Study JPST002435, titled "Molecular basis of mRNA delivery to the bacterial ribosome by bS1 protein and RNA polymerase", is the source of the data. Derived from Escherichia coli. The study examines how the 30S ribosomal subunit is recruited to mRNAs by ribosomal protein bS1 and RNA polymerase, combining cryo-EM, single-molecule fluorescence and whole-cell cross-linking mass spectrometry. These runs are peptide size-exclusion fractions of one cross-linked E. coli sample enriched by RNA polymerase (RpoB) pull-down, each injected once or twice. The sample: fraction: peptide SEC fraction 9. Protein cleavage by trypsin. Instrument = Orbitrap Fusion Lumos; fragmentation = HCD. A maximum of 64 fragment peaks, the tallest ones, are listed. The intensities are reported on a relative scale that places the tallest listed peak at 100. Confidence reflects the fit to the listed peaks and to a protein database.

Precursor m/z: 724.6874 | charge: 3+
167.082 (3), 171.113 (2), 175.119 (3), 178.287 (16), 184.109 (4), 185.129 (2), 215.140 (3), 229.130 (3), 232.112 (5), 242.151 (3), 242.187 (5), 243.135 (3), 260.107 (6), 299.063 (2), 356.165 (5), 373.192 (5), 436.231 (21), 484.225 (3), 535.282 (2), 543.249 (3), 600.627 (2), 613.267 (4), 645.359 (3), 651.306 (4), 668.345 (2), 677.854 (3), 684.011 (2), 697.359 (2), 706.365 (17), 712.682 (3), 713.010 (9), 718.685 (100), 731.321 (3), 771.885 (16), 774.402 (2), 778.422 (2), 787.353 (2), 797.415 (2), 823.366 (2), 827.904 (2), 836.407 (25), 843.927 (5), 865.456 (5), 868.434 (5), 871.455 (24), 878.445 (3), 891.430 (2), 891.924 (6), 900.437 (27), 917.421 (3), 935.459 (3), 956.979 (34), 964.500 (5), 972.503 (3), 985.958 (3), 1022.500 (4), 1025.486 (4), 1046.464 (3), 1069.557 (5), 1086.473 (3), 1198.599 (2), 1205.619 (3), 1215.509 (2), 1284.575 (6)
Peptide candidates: {"QMLQEMGREPTPEE(me)LAE(me)R": 0.75, "none of these": 0.25}
Precursor neutral mass: 2171.040 Da
Peaks accounted for: 718.685 (parent-18^3), 956.979 (y16^2), 900.437 (y15^2), 836.407 (y14^2), 871.455 (y7), 436.231 (y7^2), 706.365 (y12^2), 771.885 (y13^2), 891.924 (y15-17^2), 260.107 (b2), 1284.575 (b11-17), 373.192 (b3), 232.112 (a2), 1069.557 (y9), 356.165 (b3-17), 651.306 (b11^2), 613.267 (b5-17), 1022.500 (y17^2), 645.359 (y5), 242.151 (internal LQ), 1086.473 (b9-17), 543.249 (b9-18^2), 677.854 (y11^2), 175.119 (y1), 484.225 (b4-17), 972.503 (y8), 185.129 (internal LA), 1198.599 (y10), 891.430 (y15-18^2), 774.402 (y6), 600.627 (y15^3), 535.282 (y9^2), 697.359 (y12-18^2)